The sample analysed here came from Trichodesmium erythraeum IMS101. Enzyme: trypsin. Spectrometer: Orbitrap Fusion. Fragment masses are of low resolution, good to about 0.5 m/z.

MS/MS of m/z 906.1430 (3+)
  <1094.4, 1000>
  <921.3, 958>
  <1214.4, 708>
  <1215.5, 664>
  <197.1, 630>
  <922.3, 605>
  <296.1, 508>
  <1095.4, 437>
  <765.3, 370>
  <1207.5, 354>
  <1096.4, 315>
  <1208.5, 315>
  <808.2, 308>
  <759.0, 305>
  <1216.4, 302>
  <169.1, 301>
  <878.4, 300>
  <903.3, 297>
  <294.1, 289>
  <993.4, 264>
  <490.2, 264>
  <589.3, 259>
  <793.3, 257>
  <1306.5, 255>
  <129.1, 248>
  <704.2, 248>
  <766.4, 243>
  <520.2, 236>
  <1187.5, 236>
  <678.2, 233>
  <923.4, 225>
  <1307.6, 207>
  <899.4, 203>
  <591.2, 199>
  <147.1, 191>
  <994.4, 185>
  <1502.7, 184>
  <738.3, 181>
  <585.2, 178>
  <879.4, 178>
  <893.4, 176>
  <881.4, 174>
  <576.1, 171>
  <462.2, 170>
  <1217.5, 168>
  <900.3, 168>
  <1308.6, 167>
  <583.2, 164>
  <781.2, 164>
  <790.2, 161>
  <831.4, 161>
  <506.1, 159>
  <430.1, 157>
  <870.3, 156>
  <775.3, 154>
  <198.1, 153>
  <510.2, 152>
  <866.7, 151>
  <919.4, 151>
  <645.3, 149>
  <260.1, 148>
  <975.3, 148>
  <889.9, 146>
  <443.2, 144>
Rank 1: KYGDEQSLPPVPVVITDLSSAEMIK
Certainty: confident
Runners-up: none in contention
Mods: none | Calculated mass: 2715.4041 Da | Explained intensity: 60% | Cleavages seen: 15 of 24 | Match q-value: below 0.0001 | From protein: UDP-glucose 6-dehydrogenase (Tery_2477, Q111Y8) | Species: Trichodesmium erythraeum | Neutral mass: 2715.407 Da
Fragment assignments:
129.1 y1-H2O
147.1 y1
260.1 y2
296.1 y5 2+
510.2 b9 2+
520.2 y4
576.1 b5-NH3
591.2 y5
678.2 y6
704.2 b6-NH3
765.3 y7
790.2 b7-H2O
808.2 b7
878.4 y8
879.4 y8 isotope
889.9 y17-NH3 2+ or y17-H2O 2+
893.4 a8
903.3 b8-H2O
921.3 b8
922.3 b8 isotope
975.3 y9-H2O
993.4 y9
994.4 y9 isotope
1094.4 y10
1095.4 y10 isotope
1207.5 y11
1208.5 y11 isotope
1214.4 b11
1215.5 b11 isotope
1306.5 y12
1307.6 y12 isotope
1502.7 y14